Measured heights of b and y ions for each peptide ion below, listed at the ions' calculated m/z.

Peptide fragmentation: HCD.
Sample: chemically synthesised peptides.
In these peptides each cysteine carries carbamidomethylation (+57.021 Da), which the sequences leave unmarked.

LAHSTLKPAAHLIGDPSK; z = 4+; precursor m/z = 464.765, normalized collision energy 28
  147.113  14 [y1]
  185.128  9 [b2]
  234.145  9 [y2]
  251.154  1 [b7(3+)]
  308.669  1 [y6(2+)]
  322.187  10 [b3]
  331.198  100 [y3]
  365.211  2 [y7(2+)]
  369.205  18 [y11(3+)]
  376.227  4 [b7(2+)]
  376.549  13 [b11(3+)]
  409.219  3 [b4]
  411.903  2 [y12(3+)]
  414.244  8 [b12(3+)]
  424.753  1 [b8(2+)]
  433.740  3 [y8(2+)]
  446.225  3 [y4]
  451.938  3 [b13(3+)]
  460.272  5 [b9(2+)]
  469.259  3 [y9(2+)]
  470.945  2 [b14(3+)]
  483.280  1 [y14(3+)]
  495.790  5 [b10(2+)]
  503.246  22 [y5]
  504.777  4 [y10(2+)]
  509.288  44 [b15(3+)]
  510.267  10 [b5]
  512.291  6 [y15(3+)]
  553.304  49 [y11(2+)]
  557.977  29 [y16(3+)]
  564.320  26 [b11(2+)]
  581.656  21 [y17(3+)]
  616.330  20 [y6]
  620.862  8 [b12(2+)]
  623.351  13 [b6]
  724.417  2 [y14(2+)]
  729.414  5 [y7]
  751.446  2 [b7]
  763.428  7 [b15(2+)]
  767.933  3 [y15(2+)]
  866.473  1 [y8]
  937.510  1 [y9]
  990.573  1 [b10]
  1105.600  1 [y11]

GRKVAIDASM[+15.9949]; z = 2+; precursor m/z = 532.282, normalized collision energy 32
  166.053  100 [y1]
  214.130  2 [b2]
  253.085  61 [y2]
  313.211  2 [b6(2+)]
  324.122  6 [y3]
  342.225  4 [b3]
  370.724  8 [b7(2+)]
  406.243  7 [b8(2+)]
  439.149  4 [y4]
  441.293  7 [b4]
  449.759  8 [b9(2+)]
  512.330  15 [b5]
  552.233  1 [y5]
  625.414  30 [b6]
  740.441  70 [b7]
  811.478  45 [b8]
  898.510  32 [b9]

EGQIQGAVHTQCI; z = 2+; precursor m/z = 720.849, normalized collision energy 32
  132.102  4 [y1]
  187.071  3 [b2]
  292.133  36 [y2]
  315.130  100 [b3]
  420.191  3 [y3]
  428.214  12 [b4]
  507.245  2 [y9(2+)]
  521.239  7 [y4]
  556.273  4 [b5]
  658.298  53 [y5]
  684.331  2 [b7]
  757.366  17 [y6]
  828.403  10 [y7]
  885.425  71 [y8]
  920.458  2 [b9]
  1013.483  19 [y9]
  1021.506  4 [b10]
  1126.567  23 [y10]
  1149.565  4 [b11]

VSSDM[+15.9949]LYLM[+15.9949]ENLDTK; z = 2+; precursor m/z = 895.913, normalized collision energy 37
  147.113  26 [y1]
  187.108  27 [b2]
  248.160  100 [y2]
  274.140  2 [b3]
  363.187  48 [y3]
  389.167  18 [b4]
  476.271  24 [y4]
  536.202  8 [b5]
  590.314  46 [y5]
  649.286  17 [b6]
  719.357  40 [y6]
  866.392  30 [y7]
  979.477  35 [y8]
  1142.540  30 [y9]
  1255.624  11 [y10]

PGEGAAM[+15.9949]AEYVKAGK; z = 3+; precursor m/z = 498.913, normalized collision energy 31
  147.113  11 [y1]
  155.081  27 [b2]
  204.134  16 [y2]
  251.671  3 [y5(2+)]
  275.171  34 [y3]
  284.124  24 [b3]
  333.203  19 [y6(2+)]
  341.146  10 [b4]
  397.724  6 [y7(2+)]
  403.266  41 [y4]
  412.183  23 [b5]
  433.243  13 [y8(2+)]
  483.220  100 [b6]
  502.335  46 [y5]
  506.760  16 [y9(2+)]
  542.279  12 [y10(2+)]
  577.797  6 [y11(2+)]
  606.308  18 [y12(2+)]
  630.255  33 [b7]
  646.303  3 [b13(2+)]
  665.398  85 [y6]
  670.829  10 [y13(2+)]
  674.814  2 [b14(2+)]
  699.340  42 [y14(2+)]
  701.292  23 [b8]
  794.441  35 [y7]
  830.335  15 [b9]
  865.478  44 [y8]
  993.398  3 [b10]
  1012.513  5 [y9]
  1083.550  3 [y10]
  1092.467  2 [b11]
  1211.609  1 [y12]

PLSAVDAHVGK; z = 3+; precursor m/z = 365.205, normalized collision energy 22
  147.113  4 [y1]
  204.134  14 [y2]
  211.144  36 [b2]
  220.634  14 [y4(2+)]
  256.153  81 [y5(2+)]
  298.176  8 [b3]
  303.203  18 [y3]
  313.666  7 [y6(2+)]
  363.201  36 [y7(2+)]
  369.213  18 [b4]
  396.206  11 [b8(2+)]
  398.719  21 [y8(2+)]
  440.262  12 [y4]
  442.235  100 [y9(2+)]
  445.740  3 [b9(2+)]
  468.282  5 [b5]
  474.251  4 [b10(2+)]
  498.777  27 [y10(2+)]
  511.299  12 [y5]
  583.309  15 [b6]
  626.326  34 [y6]
  654.346  2 [b7]
  725.394  23 [y7]
  791.405  1 [b8]
  796.431  9 [y8]
  883.463  6 [y9]

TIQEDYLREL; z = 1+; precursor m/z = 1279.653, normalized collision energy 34
  215.139  8 [b2]
  343.198  12 [b3]
  417.246  9 [y3]
  472.240  5 [b4]
  530.330  9 [y4]
  587.267  17 [b5]
  693.393  100 [y5]
  750.330  8 [b6]
  808.420  23 [y6]
  863.415  3 [b7]
  937.463  3 [y7]
  1019.516  15 [b8]
  1065.521  3 [y8]
  1148.558  10 [b9]
  1178.605  3 [y9]

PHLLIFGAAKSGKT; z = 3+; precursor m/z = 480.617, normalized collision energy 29
  120.066  30 [y1]
  235.119  100 [b2]
  248.160  3 [y2]
  260.658  5 [y5(2+)]
  296.177  6 [y6(2+)]
  305.182  2 [y3]
  331.695  7 [y7(2+)]
  348.203  20 [b3]
  360.206  13 [y8(2+)]
  361.223  2 [b6(2+)]
  389.734  4 [b7(2+)]
  392.214  21 [y4]
  433.740  22 [y9(2+)]
  461.287  46 [b4]
  490.282  13 [y10(2+)]
  520.309  17 [y5]
  524.819  1 [b10(2+)]
  546.824  10 [y11(2+)]
  568.335  2 [b11(2+)]
  574.371  44 [b5]
  591.346  19 [y6]
  596.846  2 [b12(2+)]
  603.366  24 [y12(2+)]
  660.893  9 [b13(2+)]
  662.383  11 [y7]
  671.896  14 [y13(2+)]
  719.405  42 [y8]
  721.440  5 [b6]
  778.461  11 [b7]
  849.498  6 [b8]
  866.473  25 [y9]
  920.535  3 [b9]
  979.557  8 [y10]
  1092.641  3 [y11]

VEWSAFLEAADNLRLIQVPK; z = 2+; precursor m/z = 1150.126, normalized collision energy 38
  147.113  21 [y1]
  229.118  40 [b2]
  244.166  100 [y2]
  343.234  10 [y3]
  415.198  14 [b3]
  471.293  4 [y4]
  502.230  11 [b4]
  573.267  11 [b5]
  584.377  3 [y5]
  697.461  1 [y6]
  720.335  7 [b6]
  833.419  3 [b7]
  853.562  5 [y7]
  962.462  1 [b8]
  966.646  5 [y8]
  1033.499  1 [b9]
  1080.689  29 [y9]
  1195.716  14 [y10]
  1266.753  17 [y11]
  1337.790  31 [y12]
  1466.833  24 [y13]
  1579.917  16 [y14]
  1726.985  8 [y15]
  1798.022  1 [y16]
  1885.054  1 [y17]

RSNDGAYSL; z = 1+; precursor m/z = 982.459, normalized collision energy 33
  219.134  1 [y2]
  244.140  3 [b2]
  358.183  5 [b3]
  473.210  100 [b4]
  530.232  2 [b5]
  601.269  2 [b6]
  764.332  3 [b7]
  851.364  6 [b8]

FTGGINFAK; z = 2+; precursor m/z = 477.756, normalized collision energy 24
  147.113  5 [y1]
  218.150  2 [y2]
  249.123  32 [b2]
  363.166  1 [b4]
  365.218  2 [y3]
  404.222  8 [y8(2+)]
  476.250  1 [b5]
  479.261  5 [y4]
  592.345  3 [y5]
  649.367  9 [y6]
  706.388  100 [y7]
  807.436  33 [y8]